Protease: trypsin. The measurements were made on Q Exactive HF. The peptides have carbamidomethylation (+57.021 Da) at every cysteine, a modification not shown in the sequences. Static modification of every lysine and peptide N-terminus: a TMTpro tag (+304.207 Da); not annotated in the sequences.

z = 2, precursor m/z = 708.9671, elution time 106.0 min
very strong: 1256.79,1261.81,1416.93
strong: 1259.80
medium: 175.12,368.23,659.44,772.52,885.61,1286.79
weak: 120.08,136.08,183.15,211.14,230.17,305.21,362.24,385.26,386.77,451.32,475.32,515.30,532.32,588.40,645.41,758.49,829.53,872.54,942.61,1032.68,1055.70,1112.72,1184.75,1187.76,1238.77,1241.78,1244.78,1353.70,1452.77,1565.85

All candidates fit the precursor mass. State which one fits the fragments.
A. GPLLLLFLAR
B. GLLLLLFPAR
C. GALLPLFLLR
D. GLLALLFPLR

D, sequence GLLALLFPLR.

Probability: 99%
Ion assignments: 120.08 (imm(F)), 175.12 (y1), 305.21 (intact tag), 362.24 (b1), 368.23 (y3-NH3), 385.26 (y3), 475.32 (b2), 515.30 (y4-NH3), 532.32 (y4), 588.40 (b3), 645.41 (y5), 659.44 (b4), 758.49 (y6), 772.52 (b5), 829.53 (y7), 885.61 (b6), 942.61 (y8), 1032.68 (b7), 1055.70 (y9), 1416.93 (prec)